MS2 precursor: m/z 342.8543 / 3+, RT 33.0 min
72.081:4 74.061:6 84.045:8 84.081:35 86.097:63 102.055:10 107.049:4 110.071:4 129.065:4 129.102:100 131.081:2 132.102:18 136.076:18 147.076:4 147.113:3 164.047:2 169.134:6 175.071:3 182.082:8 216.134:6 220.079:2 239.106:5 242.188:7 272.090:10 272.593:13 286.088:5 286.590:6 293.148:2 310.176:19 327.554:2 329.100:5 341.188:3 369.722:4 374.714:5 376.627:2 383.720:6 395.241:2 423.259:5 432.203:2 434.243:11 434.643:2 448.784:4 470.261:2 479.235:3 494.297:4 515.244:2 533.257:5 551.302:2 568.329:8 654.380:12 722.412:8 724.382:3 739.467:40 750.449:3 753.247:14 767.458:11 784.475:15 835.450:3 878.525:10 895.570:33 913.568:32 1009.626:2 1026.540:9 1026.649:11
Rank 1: SSKETAIKY
Probability correct: 0.99
Not ruled out: none
Calculated mass: 1025.5393 Da; Precursor mass error: +1.7 ppm; Backbone bonds with an ion: 7 of 8; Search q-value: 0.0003; Order taken from the database: E4-T5
Assigned peaks: Imm-T at 74.06, Imm-E-H2O at 84.05, Imm-K-NH3 at 84.08, Imm-L/I at 86.10, Imm-E at 102.06, Imm-Y at 136.08, a2 at 147.08, b2 at 175.07, y1 at 182.08, y2-NH3 at 293.15, y2 at 310.18, y3 at 423.26, y8(2+) at 470.26, y4 at 494.30, b5-H2O at 515.24, b5 at 533.26, y6 at 724.38, y7-NH3 at 835.45, precursor at 1026.54

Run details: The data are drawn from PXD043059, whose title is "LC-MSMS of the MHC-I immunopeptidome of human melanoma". Species of origin: Homo sapiens. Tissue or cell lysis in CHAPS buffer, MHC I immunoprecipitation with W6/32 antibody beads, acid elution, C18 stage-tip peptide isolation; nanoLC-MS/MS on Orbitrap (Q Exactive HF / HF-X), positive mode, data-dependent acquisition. These peptides were analyzed without prior protease digestion.